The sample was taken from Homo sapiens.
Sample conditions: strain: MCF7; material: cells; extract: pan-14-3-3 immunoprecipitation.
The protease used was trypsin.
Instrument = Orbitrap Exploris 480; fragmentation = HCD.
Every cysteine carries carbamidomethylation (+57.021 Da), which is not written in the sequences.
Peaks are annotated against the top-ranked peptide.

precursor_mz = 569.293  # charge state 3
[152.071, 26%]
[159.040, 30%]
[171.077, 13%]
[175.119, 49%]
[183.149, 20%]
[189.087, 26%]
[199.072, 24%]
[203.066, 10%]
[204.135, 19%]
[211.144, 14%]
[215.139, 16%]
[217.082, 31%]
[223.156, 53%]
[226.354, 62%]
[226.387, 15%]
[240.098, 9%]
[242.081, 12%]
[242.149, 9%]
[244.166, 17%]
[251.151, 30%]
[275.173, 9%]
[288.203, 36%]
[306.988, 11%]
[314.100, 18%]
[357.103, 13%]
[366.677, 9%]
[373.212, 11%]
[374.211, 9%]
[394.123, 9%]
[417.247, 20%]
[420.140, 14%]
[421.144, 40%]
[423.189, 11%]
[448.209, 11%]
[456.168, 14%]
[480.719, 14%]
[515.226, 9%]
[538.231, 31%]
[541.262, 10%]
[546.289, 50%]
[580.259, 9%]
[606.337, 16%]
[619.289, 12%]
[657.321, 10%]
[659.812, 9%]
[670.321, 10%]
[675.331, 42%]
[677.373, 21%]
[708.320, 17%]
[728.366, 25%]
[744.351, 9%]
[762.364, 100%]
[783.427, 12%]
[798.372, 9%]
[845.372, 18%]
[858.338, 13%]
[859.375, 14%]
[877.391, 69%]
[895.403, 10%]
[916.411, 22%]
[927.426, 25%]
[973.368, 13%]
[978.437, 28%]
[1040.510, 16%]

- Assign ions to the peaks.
  y2 at 204.135; a2 at 223.156; b2 at 251.151; y3 at 275.173; y7(2+) at 423.189; b5 at 606.337; b11(2+) at 659.812; b6 at 677.373; y6 at 708.320; y13(2+) at 728.366; y7 at 845.372; y8 at 916.411

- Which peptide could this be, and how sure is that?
  HIIQNALAHCCLAGK
Est. probability: 99%

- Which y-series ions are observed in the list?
  y2, y3, y6, y7, y8 and y13.

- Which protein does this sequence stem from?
  Calmodulin-regulated spectrin-associated protein 2 (CAMSAP2, Q08AD1), residues 1363 to 1377.